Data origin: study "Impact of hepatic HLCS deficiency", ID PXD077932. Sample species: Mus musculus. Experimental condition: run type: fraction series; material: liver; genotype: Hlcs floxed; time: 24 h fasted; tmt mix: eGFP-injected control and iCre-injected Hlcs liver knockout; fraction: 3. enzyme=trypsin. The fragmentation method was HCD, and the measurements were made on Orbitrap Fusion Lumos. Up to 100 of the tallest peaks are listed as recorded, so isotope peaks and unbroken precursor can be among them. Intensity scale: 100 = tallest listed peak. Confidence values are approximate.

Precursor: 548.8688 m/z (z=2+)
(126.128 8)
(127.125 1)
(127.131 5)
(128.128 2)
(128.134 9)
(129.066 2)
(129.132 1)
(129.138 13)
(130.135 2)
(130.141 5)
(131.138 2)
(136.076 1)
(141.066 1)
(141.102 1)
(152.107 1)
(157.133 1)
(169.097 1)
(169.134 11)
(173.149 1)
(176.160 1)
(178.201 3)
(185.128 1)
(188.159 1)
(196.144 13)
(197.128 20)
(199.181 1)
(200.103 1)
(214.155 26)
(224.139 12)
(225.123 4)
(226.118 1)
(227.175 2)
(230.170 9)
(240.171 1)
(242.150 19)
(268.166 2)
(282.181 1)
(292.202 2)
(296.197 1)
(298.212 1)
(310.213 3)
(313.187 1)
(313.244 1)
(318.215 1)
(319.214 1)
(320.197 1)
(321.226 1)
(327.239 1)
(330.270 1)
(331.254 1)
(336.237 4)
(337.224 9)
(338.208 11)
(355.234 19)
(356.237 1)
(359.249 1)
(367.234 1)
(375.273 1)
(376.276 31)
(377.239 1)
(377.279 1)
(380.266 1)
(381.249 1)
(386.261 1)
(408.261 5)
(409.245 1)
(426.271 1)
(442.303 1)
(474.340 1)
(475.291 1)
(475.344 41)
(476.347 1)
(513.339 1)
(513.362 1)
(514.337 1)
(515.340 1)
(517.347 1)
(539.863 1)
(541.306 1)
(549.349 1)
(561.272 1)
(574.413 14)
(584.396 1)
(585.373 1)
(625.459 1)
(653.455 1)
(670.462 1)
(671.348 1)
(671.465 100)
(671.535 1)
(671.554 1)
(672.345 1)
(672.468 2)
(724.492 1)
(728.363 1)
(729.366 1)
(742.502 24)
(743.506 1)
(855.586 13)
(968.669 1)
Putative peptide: QLLAPVVK(tmt) 80%; or QILAPVVK(tmt) 20%
Mass alone cannot separate the I and L versions.
Fragment annotation for the first candidate: reporter ion at 126.13, reporter ion at 127.13, reporter ion at 127.13, reporter ion at 128.13, reporter ion at 128.13, reporter ion at 129.13, reporter ion at 129.14, reporter ion at 130.14, reporter ion at 130.14, reporter ion at 131.14, AP-CO internal at 141.10, LA-CO internal at 157.13, AP internal at 169.10, PV-CO internal at 169.13, LA internal at 185.13, PV internal at 197.13, LL-CO internal at 199.18, a2 at 214.16, b2-H2O at 224.14, b2-NH3 at 225.12, LL internal at 227.18, intact tag at 230.17, b2 at 242.15, APV internal at 268.17, LAP internal at 282.18, PVV internal at 296.20, LLA internal at 298.21, a3 at 327.24, y4²⁺ at 336.24, b3-H2O at 337.22, b3-NH3 at 338.21, b3 at 355.23, b3 isotope at 356.24, y1-NH3 at 359.25, APVV internal at 367.23, y1 at 376.28, y1 isotope at 377.28, LAPV internal at 381.25, b4-H2O at 408.26, b4-NH3 at 409.25, b4 at 426.27, y2 at 475.34, y2 isotope at 476.35, p-H2O²⁺ at 539.86, y3 at 574.41, y4-H2O at 653.46, y4 at 671.47, y5 at 742.50, y5 isotope at 743.51, y6 at 855.59, y7 at 968.67